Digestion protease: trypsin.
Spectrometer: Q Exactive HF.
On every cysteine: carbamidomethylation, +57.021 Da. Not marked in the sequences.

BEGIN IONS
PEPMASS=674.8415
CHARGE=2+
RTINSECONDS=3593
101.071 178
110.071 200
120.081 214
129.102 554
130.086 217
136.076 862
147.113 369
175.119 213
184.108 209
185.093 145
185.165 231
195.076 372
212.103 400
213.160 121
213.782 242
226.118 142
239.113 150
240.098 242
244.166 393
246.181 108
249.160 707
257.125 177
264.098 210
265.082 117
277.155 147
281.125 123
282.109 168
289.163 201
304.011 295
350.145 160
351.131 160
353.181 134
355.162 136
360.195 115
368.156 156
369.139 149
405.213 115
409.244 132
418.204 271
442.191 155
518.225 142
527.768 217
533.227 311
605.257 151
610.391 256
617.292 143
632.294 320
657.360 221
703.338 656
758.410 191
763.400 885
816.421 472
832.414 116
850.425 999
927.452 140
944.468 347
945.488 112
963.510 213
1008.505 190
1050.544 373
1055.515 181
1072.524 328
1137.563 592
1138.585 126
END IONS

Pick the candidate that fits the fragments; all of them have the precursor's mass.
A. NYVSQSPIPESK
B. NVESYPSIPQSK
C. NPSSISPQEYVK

Result: C, NPSSISPQEYVK. Matches (b and y ions) = 1 for A, 1 for B and 9 for C.

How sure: very high, 99%
Fragment matches: 147.113 (y_1); 246.181 (y_2); 409.244 (y_3); 763.400 (y_6); 850.425 (y_7); 963.510 (y_8); 1050.544 (y_9); 1137.563 (y_10); 212.103 (b_2); 129.102 (y_1-18); 130.086 (y_1-17); 832.414 (y_7-18); 195.076 (b_2-17); 281.125 (b_3-18); 282.109 (b_3-17); 368.156 (b_4-18); 369.139 (b_4-17); 184.108 (a_2); 355.162 (int. PQE); 442.191 (int. SPQE); 518.225 (int. PQEY); 617.292 (int. PQEYV); 101.071 (imm(Q)); 136.076 (imm(Y))